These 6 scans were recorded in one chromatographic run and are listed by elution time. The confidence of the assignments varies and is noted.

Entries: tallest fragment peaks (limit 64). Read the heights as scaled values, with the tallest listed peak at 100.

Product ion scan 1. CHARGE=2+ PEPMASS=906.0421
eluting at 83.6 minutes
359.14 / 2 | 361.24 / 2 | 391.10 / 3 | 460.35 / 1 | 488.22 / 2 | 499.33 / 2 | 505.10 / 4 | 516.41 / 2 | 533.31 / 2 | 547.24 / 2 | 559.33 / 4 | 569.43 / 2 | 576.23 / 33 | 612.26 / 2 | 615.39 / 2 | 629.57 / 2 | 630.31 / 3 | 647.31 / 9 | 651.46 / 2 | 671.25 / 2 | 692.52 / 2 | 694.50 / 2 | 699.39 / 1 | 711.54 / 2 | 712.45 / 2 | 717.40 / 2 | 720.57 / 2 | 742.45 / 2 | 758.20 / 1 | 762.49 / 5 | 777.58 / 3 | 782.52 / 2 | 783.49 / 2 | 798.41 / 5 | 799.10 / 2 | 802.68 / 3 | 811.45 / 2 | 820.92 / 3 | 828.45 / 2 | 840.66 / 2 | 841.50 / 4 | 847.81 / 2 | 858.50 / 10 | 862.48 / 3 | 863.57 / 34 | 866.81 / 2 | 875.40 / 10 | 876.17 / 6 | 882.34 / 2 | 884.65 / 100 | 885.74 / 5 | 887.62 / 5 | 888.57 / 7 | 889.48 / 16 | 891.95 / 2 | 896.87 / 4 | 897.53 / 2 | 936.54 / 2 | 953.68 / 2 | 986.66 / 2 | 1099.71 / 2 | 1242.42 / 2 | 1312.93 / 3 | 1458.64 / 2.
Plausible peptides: not identified

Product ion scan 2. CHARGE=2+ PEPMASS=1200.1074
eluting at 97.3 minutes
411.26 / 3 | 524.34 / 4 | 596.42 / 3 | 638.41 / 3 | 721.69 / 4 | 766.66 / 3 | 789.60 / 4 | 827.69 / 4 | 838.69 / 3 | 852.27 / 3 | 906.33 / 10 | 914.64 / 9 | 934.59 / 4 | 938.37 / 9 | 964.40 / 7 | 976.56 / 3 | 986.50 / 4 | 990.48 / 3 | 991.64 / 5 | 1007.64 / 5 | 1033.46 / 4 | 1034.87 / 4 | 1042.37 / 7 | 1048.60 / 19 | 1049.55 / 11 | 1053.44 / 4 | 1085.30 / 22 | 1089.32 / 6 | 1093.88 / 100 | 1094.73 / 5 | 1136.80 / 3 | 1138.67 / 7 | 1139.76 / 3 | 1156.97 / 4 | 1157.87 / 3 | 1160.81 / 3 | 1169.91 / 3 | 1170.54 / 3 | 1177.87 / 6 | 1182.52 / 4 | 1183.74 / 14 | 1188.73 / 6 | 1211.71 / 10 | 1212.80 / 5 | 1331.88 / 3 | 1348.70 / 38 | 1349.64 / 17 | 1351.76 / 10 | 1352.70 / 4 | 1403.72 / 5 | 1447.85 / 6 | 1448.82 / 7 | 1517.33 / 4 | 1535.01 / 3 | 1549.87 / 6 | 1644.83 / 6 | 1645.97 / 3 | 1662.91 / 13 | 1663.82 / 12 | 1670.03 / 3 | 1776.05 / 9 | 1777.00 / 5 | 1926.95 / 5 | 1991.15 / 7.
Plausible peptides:
  [Carbamidomethyl]-GVPVDVINTVHYGTC[Carbamidomethyl]NGAEVLK - 35%
Annotated peaks: {"596.42": "a6", "934.59": "b9-H2O", "938.37": "y17++", "991.64": "y9", "1048.60": "y10", "1049.55": "y10 isotope", "1093.88": "y20++", "1160.81": "a11", "1188.73": "b11", "1211.71": "y11", "1212.80": "y11 isotope", "1348.70": "y12", "1349.64": "y12 isotope", "1351.76": "b12", "1352.70": "b12 isotope", "1447.85": "y13", "1448.82": "y13 isotope", "1644.83": "y15-H2O", "1645.97": "y15-H2O isotope", "1662.91": "y15", "1663.82": "y15 isotope", "1670.03": "b15", "1776.05": "y16", "1777.00": "y16 isotope"}

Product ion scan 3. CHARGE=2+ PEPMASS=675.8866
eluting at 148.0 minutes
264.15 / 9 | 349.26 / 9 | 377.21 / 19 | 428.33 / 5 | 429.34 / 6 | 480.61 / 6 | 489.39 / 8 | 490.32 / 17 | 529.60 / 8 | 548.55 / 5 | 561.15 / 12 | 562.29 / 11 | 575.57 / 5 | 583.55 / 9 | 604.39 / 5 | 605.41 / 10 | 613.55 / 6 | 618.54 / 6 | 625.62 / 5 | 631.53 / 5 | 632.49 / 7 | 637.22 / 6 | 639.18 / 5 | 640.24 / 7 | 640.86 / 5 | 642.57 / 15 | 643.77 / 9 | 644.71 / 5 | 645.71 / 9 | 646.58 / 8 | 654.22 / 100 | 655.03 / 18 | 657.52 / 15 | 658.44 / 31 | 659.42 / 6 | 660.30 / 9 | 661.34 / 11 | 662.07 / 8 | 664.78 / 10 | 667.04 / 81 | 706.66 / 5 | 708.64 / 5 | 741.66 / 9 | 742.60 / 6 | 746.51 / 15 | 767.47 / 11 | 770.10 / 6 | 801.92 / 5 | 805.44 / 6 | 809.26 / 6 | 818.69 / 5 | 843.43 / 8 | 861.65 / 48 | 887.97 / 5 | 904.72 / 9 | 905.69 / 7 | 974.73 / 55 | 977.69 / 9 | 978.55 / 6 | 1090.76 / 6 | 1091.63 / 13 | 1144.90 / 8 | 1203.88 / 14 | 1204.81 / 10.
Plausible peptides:
  [Carbamyl]-YGIIDYPILLK - 85%
Annotated peaks: {"264.15": "b2", "349.26": "a3", "377.21": "b3", "490.32": "b4", "583.55": "y5", "605.41": "b5", "667.04": "precursor-H2O++", "746.51": "y6", "861.65": "y7", "974.73": "y8", "978.55": "b8", "1091.63": "b9", "1144.90": "y10"}

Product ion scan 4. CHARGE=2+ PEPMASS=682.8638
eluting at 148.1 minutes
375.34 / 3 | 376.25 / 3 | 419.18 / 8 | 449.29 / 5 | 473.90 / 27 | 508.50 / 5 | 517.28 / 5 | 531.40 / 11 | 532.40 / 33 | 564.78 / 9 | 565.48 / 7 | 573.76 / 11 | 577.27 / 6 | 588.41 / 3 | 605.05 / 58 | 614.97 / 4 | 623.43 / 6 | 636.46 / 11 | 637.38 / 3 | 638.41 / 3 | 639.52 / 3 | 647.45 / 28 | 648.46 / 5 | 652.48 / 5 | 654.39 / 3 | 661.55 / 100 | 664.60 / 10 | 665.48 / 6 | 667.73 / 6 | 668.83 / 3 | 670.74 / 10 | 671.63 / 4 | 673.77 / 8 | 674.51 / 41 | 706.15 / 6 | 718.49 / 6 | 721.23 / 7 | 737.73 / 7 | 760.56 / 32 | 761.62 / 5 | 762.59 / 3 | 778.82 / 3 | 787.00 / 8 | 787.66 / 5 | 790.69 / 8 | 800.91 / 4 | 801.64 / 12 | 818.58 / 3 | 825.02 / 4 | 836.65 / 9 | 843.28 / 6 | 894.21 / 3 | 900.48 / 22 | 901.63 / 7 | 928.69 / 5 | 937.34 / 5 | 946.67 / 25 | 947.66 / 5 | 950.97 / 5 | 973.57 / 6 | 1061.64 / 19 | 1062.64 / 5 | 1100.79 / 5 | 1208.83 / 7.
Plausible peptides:
  [Carbamyl]-LFDWIDSAVKK - 90%
Annotated peaks: {"419.18": "b3", "473.90": "y8++", "531.40": "y9++", "532.40": "y5", "577.27": "a4", "605.05": "y10++", "647.45": "y6", "648.46": "y6 isotope", "673.77": "precursor-H2O++", "718.49": "b5", "760.56": "y7", "761.62": "y7 isotope", "928.69": "y8-H2O", "946.67": "y8", "947.66": "y8 isotope", "973.57": "b8-H2O", "1061.64": "y9", "1208.83": "y10"}

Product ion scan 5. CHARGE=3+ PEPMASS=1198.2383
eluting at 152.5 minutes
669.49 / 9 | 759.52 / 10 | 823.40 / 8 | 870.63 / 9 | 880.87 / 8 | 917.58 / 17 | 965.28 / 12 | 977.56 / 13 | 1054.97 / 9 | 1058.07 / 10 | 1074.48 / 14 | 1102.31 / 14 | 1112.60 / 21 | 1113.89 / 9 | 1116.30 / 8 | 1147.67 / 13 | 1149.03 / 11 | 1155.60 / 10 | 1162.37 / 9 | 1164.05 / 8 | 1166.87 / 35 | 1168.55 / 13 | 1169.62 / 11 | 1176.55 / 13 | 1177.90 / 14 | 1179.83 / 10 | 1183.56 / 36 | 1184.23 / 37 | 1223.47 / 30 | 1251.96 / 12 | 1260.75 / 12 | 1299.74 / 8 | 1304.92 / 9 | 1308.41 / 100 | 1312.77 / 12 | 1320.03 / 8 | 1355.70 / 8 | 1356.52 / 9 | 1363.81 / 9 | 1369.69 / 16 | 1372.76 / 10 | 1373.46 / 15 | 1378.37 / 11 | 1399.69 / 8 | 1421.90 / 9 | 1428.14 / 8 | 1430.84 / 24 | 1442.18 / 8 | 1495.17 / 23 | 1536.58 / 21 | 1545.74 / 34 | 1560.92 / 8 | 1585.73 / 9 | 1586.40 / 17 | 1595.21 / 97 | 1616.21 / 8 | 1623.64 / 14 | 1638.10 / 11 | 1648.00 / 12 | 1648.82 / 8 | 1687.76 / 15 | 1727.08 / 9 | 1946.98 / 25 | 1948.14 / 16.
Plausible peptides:
  SGGAELAQRLEAEGYDWIKQ[Deamidated]ELGIEDETVGQEA - 85%
Annotated peaks: {"880.87": "y16++", "917.58": "b17++", "977.56": "y9", "1112.60": "b11 or y19++", "1147.67": "y11", "1155.60": "a12", "1166.87": "b21++", "1183.56": "b12", "1260.75": "y12", "1299.74": "b24-H2O++", "1308.41": "b24++", "1312.77": "b13", "1369.69": "b14", "1373.46": "b25++", "1421.90": "b26-H2O++", "1430.84": "b26++", "1495.17": "b27++ or y26-H2O++", "1545.74": "b28++", "1586.40": "b29-H2O++", "1595.21": "b29++", "1946.98": "b18", "1948.14": "b18 isotope"}

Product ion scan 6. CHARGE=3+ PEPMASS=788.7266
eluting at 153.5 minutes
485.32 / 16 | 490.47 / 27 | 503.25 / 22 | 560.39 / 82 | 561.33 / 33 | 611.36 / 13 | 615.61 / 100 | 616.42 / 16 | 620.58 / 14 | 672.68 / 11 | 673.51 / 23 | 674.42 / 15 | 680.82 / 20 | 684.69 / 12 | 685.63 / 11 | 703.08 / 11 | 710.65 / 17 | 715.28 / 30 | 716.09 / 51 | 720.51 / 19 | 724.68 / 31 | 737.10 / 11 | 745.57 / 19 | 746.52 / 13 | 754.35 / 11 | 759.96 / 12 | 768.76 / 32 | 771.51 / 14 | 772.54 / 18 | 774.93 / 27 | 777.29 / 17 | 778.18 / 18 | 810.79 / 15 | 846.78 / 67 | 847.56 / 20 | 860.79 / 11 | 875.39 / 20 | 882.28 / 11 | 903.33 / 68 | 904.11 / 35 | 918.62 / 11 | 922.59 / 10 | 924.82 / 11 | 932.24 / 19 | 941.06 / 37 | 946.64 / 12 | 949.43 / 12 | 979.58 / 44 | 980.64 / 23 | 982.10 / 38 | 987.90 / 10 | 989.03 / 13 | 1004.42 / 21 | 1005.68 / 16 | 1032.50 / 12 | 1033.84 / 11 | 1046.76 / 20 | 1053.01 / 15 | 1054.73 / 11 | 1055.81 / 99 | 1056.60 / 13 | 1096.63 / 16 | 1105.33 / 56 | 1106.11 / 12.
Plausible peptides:
  [Carbamyl]-ISQLMEAEQRMSMLIGELNK - 80%
Annotated peaks: {"485.32": "b4", "503.25": "y4", "560.39": "y5", "561.33": "y5 isotope", "615.61": "b10++", "673.51": "y6", "680.82": "b11++", "710.65": "y12++", "724.68": "b12++", "774.93": "y13++", "810.79": "y14++", "846.78": "b14++", "903.33": "b15++", "1004.42": "y9"}

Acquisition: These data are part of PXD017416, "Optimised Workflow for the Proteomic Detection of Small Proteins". The sample was taken from Bacillus subtilis subsp. subtilis str. 168. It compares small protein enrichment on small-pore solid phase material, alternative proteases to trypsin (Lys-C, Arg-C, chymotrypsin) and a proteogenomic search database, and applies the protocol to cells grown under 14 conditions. Recorded for this sample: strain: 168 trp+; material: cells; extract: Lys-C digest; method: LTQ Orbitrap Elite, CID. Cleaved with trypsin. The peptide ions were fragmented by CID. MS2 resolution: low (0.5 m/z tolerance).